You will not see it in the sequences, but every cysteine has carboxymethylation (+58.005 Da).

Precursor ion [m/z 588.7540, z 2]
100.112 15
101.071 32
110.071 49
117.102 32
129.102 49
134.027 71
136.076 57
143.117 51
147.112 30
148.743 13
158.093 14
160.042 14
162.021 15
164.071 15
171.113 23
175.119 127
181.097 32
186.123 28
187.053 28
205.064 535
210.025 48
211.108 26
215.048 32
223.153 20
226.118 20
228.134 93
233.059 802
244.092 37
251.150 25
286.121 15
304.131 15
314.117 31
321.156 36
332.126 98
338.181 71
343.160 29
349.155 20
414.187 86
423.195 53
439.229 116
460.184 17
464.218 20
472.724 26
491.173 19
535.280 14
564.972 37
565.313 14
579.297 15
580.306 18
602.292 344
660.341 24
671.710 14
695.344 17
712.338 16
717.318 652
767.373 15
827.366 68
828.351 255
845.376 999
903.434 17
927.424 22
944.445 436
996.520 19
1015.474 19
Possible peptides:
1. CAVQDYTYR (confident)
Elemental formula: C50H73N13O18S
Calculated mass: 1175.4917 Da
Error: +1.5 ppm
Intensity explained: 87%
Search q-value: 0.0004
Protein: Sperm microtubule inner protein 6 (SPMIP6, Q8NCR6)
Residues: 66-74
Organism: Homo sapiens
Order not fixed by the main ion series: none
Fragment assignments: 175.119 -> y1 | 338.181 -> y2 | 439.229 -> y3 | 602.292 -> y4 | 717.318 -> y5 | 845.376 -> y6 | 423.195 -> y6²⁺ | 944.445 -> y7 | 472.724 -> y7²⁺ | 1015.474 -> y8 | 233.059 -> b2 | 332.126 -> b3 | 460.184 -> b4 | 158.093 -> y1-NH3 | 321.156 -> y2-NH3 | 827.366 -> y6-H2O | 828.351 -> y6-NH3 | 414.187 -> y6-H2O²⁺ | 927.424 -> y7-NH3 | 215.048 -> b2-H2O | 314.117 -> b3-H2O | 134.027 -> a1 | 205.064 -> a2 | 304.131 -> a3 | 143.117 -> internal AV-CO | 171.113 -> internal AV | 228.134 -> internal VQ | 244.092 -> internal QD | 343.160 -> internal VQD | 101.071 -> immonium Q | 136.076 -> immonium Y

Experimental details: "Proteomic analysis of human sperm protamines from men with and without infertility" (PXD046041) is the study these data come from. The sample analysed here came from Homo sapiens. Protease used: trypsin. Run on Orbitrap Fusion Lumos.